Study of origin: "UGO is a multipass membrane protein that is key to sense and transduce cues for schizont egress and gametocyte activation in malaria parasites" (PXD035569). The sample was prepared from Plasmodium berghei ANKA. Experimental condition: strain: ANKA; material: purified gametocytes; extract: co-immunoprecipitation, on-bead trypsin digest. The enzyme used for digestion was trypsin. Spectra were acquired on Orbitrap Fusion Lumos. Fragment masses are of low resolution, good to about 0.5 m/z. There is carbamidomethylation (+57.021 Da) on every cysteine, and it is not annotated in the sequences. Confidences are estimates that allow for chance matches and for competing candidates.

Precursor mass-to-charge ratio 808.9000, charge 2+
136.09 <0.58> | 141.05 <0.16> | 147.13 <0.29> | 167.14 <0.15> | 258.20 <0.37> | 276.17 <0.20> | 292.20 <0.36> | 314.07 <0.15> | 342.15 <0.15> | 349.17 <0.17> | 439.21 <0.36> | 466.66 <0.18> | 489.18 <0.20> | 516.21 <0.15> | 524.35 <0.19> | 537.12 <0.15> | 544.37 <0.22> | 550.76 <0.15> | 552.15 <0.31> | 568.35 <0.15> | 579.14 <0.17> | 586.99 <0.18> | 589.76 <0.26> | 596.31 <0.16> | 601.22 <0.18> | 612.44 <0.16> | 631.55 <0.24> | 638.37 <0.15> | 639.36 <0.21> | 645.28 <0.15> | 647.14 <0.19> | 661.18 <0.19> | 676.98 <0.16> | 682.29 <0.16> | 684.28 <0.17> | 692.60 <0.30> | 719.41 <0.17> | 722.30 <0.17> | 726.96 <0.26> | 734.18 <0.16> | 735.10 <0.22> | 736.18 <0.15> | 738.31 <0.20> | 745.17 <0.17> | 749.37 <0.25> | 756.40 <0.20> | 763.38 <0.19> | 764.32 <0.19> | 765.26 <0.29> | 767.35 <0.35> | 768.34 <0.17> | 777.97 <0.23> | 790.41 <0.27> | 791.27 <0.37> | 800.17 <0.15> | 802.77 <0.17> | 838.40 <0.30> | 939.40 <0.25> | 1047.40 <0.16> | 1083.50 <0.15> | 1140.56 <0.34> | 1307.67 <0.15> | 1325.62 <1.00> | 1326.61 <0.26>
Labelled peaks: 1325.62 (y15); 292.20 (b2); 439.21 (y3); 767.35 (y7); 1140.56 (y12); 552.15 (y4); 838.40 (y8); 147.13 (y1); 1326.61 (y15 isotope); 939.40 (y9); 749.37 (y7-H2O); 639.36 (y5); 276.17 (y2); 349.17 (b3); 768.34 (y7 isotope); 1047.40 (b13-H2O); 800.17 (precursor-H2O^2+); 516.21 (b6-H2O); 1083.50 (y11)
Rank 1: YKGGAGGSTAGASLYEK
Probability: 99%
Chemical formula: C70H109N19O25
Calculated mass: 1615.7842 Da
Bonds covered: 12 of 16